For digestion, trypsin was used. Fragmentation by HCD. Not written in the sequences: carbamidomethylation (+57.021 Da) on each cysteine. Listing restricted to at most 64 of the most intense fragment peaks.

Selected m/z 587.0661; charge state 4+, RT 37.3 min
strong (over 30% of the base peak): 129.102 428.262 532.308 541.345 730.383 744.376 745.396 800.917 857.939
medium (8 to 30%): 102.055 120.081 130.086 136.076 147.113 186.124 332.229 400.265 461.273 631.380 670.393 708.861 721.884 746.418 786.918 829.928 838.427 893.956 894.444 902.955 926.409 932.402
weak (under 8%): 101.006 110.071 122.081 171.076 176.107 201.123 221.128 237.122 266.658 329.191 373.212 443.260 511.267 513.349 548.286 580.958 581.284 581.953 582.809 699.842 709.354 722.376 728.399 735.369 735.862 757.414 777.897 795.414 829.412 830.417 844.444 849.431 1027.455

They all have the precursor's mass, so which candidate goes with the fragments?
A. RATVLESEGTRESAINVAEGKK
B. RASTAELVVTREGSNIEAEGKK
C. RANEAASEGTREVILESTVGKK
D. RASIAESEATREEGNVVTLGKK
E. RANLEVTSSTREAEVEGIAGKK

Answer: A
Tally of matched b and y ions: 18 for A, 7 for B, 3 for C, 4 for D and 3 for E.

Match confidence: 99%
Annotation: 102.055 = imm E, 129.102 = y1-H2O, 130.086 = y1-NH3, 147.113 = y1, 186.124 = int. GK, 201.123 = int. TV, 266.658 = y5++, 329.191 = b3, 332.229 = y3, 373.212 = y7++, 400.265 = a4, 428.262 = b4, 443.260 = y4-H2O, 461.273 = y4, 513.349 = a5, 532.308 = y5, 541.345 = b5, 582.809 = parent-NH3++++, 631.380 = y6, 670.393 = b6, 708.861 = b13++, 721.884 = y14-NH3++, 728.399 = y7-NH3, 735.369 = b14-H2O++, 735.862 = b14-NH3++, 744.376 = b14++, 757.414 = b7, 800.917 = b15++, 829.928 = y16-NH3++, 838.427 = y16++, 849.431 = b16-NH3++, 857.939 = b16++, 893.956 = y17-H2O++, 894.444 = y17-NH3++, 902.955 = y17++